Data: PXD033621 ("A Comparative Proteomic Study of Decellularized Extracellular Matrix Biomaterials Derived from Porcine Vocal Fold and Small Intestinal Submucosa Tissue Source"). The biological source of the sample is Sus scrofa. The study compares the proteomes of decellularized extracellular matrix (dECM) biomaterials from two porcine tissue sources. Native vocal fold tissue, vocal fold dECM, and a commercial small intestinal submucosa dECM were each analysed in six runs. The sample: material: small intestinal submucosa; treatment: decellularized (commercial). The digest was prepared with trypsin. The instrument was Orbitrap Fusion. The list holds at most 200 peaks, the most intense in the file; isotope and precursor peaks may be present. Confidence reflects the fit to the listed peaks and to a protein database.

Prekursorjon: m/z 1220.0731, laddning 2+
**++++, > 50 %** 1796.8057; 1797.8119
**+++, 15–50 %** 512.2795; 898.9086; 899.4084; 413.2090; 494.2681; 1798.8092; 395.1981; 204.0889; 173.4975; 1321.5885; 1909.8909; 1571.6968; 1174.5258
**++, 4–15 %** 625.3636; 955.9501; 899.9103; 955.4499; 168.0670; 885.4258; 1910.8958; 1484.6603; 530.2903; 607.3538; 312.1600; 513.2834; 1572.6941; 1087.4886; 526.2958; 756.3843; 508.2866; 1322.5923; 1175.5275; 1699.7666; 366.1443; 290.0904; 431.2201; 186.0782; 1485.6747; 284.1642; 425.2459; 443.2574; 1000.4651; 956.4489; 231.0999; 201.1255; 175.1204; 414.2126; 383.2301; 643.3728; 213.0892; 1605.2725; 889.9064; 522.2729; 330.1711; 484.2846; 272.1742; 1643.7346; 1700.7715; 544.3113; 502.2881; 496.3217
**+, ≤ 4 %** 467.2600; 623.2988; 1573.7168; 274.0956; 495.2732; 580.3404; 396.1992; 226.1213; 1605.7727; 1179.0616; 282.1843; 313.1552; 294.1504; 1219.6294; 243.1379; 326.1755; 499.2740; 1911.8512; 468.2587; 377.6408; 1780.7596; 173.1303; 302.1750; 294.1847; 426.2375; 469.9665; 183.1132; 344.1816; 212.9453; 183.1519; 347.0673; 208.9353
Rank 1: ETVTVLPGASYFSSDESFAM(+31.99)IR
Confidence in the match: 85%
PTMs: dioxidation on M20; Chemical formula: C107H163N25O38S; Calculated monoisotopic mass: 2438.1312 Da; Mass error: +0.2 ppm; Explained intensity: 70%; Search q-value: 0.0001; Stretches of unproven order: E1-T2, G8-A9, S17-F18, A19-I21
Peak labels: y16 (1796.8057), y16+i (1797.8119), b5-H2O (512.2795), y16²⁺ (898.9086), y16²⁺+i (899.4084), b4-H2O (413.2090), y16+2i (1798.8092), y11 (1321.5885), y17 (1909.8909), y13 (1571.6968), y10 (1174.5258), b6-H2O (625.3636), y17²⁺+i (955.9501), y16²⁺+2i (899.9103), y17²⁺ (955.4499), y7 (885.4258), y17+i (1910.8958), y12 (1484.6603), b5 (530.2903), b3-H2O (312.1600), b5-H2O+i (513.2834), y13+i (1572.6941), y9 (1087.4886), y6 (756.3843), y11+i (1322.5923), y10+i (1175.5275), y15 (1699.7666), b4 (431.2201), y12+i (1485.6747), y8 (1000.4651), y17²⁺+2i (956.4489), b2 (231.0999), int. TV (201.1255), y1 (175.1204), b4-H2O+i (414.2126), b6 (643.3728), b2-H2O (213.0892), y16-H2O²⁺ (889.9064), y4 (522.2729), b3 (330.1711), y15+i (1700.7715), int. PGA (226.1213), int. PGAS (313.1552), int. TV-CO (173.1303), a3 (302.1750)